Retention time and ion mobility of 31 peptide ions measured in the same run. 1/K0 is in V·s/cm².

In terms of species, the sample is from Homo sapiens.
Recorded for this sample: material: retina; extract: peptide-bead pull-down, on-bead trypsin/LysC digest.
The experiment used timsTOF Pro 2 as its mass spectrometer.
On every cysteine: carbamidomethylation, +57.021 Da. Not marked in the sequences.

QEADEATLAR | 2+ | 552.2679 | 9.5 min | 0.835
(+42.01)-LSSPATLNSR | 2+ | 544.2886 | 16.1 min | 0.842
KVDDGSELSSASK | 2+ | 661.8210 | 7.2 min | 0.930
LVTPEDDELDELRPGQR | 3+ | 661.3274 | 26.7 min | 0.895
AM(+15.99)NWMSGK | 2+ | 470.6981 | 13.8 min | 0.786
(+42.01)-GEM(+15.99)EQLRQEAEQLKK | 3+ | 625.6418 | 31.5 min | 0.851
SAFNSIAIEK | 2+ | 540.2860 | 22.7 min | 0.854
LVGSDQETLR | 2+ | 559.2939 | 11.8 min | 0.859
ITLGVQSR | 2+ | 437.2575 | 15.4 min | 0.787
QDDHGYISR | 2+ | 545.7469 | 7.3 min | 0.855
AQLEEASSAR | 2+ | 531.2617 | 7.5 min | 0.817
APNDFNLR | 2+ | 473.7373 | 17.3 min | 0.810
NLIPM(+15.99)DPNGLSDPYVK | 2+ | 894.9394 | 35.2 min | 1.111
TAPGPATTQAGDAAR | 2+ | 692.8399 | 8.2 min | 0.933
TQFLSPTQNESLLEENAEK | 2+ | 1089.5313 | 30.7 min | 1.230
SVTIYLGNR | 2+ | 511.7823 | 22.7 min | 0.851
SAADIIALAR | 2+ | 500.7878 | 30.8 min | 0.855
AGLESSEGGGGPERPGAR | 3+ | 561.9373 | 8.9 min | 0.765
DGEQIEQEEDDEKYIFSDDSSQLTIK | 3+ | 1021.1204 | 33.4 min | 1.017
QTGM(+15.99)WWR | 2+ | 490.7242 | 21.6 min | 0.795
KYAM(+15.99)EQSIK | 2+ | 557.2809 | 6.2 min | 0.860
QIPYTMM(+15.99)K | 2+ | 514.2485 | 16.8 min | 0.841
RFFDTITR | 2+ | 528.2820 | 20.3 min | 0.858
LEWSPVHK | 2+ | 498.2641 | 17.1 min | 0.815
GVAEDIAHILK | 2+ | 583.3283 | 34.3 min | 0.934
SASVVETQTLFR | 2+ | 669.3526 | 27.9 min | 0.948
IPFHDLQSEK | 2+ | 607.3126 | 16.2 min | 0.901
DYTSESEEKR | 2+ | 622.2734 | 5.9 min | 0.914
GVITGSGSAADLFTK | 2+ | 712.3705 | 29.5 min | 0.992
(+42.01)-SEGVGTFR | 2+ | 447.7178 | 18.0 min | 0.801
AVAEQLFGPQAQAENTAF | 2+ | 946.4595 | 36.2 min | 1.105